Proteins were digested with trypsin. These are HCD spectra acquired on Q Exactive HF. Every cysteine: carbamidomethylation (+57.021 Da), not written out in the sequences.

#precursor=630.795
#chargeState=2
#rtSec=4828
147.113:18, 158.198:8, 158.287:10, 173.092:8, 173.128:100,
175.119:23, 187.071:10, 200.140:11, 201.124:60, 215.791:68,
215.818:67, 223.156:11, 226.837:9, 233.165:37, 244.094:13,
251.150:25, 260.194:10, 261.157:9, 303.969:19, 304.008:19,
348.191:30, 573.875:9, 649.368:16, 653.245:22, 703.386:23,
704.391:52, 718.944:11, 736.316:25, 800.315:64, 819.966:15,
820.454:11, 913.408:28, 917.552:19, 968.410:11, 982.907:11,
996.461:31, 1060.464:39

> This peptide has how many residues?
Its length is 10 residues.

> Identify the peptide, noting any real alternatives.
1. SIFIFDEM[Oxidation]DK (prob. 95%)
2. SLFLFDEM[Oxidation]DK (prob. 5%)
These differ only by I and L, which have the same mass.

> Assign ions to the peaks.
m/z 147.113: y(1)
m/z 653.245: y(5)
m/z 800.315: y(6)
m/z 913.408: y(7)
m/z 1060.464: y(8)
m/z 201.124: b(2)
m/z 348.191: b(3)
m/z 736.316: y(6)-CH4SO
m/z 173.128: a(2)